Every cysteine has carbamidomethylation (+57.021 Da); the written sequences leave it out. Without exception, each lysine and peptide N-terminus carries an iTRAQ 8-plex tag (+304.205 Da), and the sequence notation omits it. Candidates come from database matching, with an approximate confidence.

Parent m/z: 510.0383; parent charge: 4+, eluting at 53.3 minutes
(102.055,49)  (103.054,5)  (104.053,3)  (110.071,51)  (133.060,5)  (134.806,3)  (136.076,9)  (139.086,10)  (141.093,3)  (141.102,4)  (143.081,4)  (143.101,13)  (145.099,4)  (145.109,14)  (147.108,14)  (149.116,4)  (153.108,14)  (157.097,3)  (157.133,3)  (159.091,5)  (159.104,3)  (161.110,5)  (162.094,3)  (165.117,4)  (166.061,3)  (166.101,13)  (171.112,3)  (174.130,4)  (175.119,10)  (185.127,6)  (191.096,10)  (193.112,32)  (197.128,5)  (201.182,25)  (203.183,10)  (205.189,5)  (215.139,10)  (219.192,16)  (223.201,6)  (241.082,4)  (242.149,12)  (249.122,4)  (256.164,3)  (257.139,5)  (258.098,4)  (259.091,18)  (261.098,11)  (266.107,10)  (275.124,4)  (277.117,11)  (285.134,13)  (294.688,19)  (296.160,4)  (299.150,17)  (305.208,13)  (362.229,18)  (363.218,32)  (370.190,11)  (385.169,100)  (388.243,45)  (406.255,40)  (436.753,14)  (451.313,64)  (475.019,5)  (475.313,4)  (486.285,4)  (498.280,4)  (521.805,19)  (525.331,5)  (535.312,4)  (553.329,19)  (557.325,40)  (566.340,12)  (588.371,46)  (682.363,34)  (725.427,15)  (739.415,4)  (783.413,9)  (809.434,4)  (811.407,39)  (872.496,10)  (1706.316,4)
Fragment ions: 451.313: y(1), 588.371: y(2), 294.688: y(2)^2, 725.427: y(3), 363.218: y(3)^2, 872.496: y(4), 436.753: y(4)^2, 486.285: y(5)^2, 521.805: y(6)^2, 557.325: y(7)^2, 406.255: b(1), 553.329: b(2), 682.363: b(3), 811.407: b(4), 535.312: b(2)-18, 525.331: a(2), 783.413: a(4), 242.149: internal AAV, 256.164: internal IAA, 102.055: E immonium, 110.071: H immonium, 305.208: intact tag
Plausible peptides:
* TFEEIAAVFHHK - near certain
Modifications: only the fixed ones | Formula: C81[13C]14H145N23[15N]2O24 | Precursor mass error: -3.1 ppm | Explained intensity: 47% | Precursor neutral mass: 2036.124 Da | Residues the ladder does not order: none

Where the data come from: Protein digestion was performed with trypsin. Instrument | Q Exactive.